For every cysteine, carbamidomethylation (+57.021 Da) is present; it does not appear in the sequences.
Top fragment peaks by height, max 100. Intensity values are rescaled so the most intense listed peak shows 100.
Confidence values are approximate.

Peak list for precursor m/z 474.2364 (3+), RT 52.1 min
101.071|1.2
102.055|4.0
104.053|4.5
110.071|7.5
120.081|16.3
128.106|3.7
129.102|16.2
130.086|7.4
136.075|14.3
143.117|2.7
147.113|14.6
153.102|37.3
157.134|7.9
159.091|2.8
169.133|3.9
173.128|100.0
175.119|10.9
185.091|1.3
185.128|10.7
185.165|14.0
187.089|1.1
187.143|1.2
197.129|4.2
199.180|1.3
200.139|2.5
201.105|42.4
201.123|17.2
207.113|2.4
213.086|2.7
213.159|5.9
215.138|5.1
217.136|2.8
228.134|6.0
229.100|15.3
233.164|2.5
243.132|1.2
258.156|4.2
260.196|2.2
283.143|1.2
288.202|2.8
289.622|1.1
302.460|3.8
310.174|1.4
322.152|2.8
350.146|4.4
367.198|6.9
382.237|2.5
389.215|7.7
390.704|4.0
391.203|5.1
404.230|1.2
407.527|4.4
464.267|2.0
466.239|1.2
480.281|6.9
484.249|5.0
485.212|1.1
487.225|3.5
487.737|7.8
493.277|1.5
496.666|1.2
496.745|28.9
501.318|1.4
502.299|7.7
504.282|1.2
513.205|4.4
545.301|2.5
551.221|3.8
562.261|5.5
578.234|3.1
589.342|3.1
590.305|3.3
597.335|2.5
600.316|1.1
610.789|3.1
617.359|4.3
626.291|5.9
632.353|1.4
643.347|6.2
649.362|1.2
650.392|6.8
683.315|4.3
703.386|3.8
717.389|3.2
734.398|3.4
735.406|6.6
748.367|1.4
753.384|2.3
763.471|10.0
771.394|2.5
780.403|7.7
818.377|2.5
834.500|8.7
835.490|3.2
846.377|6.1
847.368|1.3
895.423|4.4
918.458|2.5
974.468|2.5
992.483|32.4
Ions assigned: y1 (147.113), y2 (310.174), y3 (367.198), y4 (480.281), y5 (643.347), y6 (780.403), y6++ (390.704), y7 (895.423), y8 (992.483), y8++ (496.745), y9++ (562.261), y10++ (610.789), y10+++ (407.527), b2 (201.123), y1-H2O (129.102), y1-NH3 (130.086), y8-H2O (974.468), y8-H2O++ (487.737), a2 (173.128), internal PD-CO (185.091), internal PM-CO (201.105), internal PD (213.086), internal PM (229.100), internal PDH (350.146), internal PDHY (513.205), internal PMPDH (578.234), internal PDHYI (626.291), internal PDHYIG (683.315), immonium M (104.053), immonium H (110.071), immonium Y (136.075)
Rank 1: SLPMPDHYIGYK
Estimated probability: 0.99
PTMs: none; Monoisotopic mass: 1419.6857 Da; Precursor mass error: +1.2 ppm; Share of listed intensity explained: 56%; Taxon: Nasonia vitripennis; Stretches of unproven order: S1-L2

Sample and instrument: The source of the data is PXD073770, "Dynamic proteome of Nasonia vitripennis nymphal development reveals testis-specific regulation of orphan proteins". The sample derives from Nasonia vitripennis. Protein digestion was performed with trypsin. The instrument in this experiment was Q Exactive HF.